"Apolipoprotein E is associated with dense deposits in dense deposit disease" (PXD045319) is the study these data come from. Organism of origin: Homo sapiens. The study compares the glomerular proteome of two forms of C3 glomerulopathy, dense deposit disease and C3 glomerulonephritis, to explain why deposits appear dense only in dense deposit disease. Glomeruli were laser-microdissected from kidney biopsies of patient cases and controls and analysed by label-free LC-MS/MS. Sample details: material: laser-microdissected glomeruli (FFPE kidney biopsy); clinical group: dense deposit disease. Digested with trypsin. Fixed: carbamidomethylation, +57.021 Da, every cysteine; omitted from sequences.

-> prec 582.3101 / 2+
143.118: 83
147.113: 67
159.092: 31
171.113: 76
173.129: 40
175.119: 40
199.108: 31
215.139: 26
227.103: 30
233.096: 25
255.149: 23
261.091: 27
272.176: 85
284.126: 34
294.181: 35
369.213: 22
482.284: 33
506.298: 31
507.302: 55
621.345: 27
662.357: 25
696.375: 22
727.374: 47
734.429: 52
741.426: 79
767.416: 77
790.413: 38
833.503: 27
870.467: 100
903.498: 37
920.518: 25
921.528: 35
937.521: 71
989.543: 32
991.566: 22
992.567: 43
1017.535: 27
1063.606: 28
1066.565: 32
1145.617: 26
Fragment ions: 175.119: y1; 482.284: y4; 696.375: y6; 767.416: y7; 937.521: y9; 1066.565: y10; 227.103: b2; 284.126: b3; 199.108: a2
Ranking:
#1 PEGIAVDHLGR (high, 99%)
Modified residues: none
Chemical formula: C50H82N16O16
Calculated mass: 1162.6095 Da
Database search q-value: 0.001
Protein: Nidogen-1 (NID1, P14543)
Residues: 1023-1033
Neutral mass: 1162.606 Da